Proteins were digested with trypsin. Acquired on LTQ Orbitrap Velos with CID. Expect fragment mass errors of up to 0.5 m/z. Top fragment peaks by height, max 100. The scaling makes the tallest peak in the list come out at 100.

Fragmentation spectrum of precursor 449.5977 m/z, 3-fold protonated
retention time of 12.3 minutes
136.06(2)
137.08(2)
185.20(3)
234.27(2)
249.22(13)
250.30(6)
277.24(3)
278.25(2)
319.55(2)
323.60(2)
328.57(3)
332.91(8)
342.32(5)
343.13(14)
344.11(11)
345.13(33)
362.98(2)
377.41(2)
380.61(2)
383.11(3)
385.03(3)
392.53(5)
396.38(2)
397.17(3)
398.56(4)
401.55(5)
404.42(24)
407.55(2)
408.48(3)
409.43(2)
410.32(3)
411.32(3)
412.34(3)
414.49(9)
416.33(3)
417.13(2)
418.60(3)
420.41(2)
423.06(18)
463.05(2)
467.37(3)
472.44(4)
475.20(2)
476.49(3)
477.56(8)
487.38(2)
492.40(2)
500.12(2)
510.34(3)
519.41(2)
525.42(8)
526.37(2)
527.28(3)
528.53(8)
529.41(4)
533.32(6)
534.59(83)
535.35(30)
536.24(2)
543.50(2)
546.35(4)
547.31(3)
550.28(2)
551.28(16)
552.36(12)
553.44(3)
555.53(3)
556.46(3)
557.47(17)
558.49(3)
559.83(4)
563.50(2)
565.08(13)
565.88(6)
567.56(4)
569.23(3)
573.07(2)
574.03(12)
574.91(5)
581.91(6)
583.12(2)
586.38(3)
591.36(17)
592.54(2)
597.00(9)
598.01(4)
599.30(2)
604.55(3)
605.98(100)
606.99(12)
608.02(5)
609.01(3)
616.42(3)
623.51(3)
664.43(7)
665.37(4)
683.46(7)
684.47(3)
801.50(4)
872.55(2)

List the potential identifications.
- K(+8)PGLAAHIQTHR(+10) (0.99)

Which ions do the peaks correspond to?
ion	m/z
y1	185.20
y3	423.06
y4	551.28
y5	664.43
y5++	332.91
y6	801.50
y7	872.55
y10++	557.47
y11++	605.98
b2	234.27
b4	404.42
b6	546.35
b7	683.46
y11-H2O++	597.00
b7 13C	684.47

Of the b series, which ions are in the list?
b2, b4, b6 and b7.

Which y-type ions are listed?
y1, y3, y4, y5, y6, y7, y10 and y11.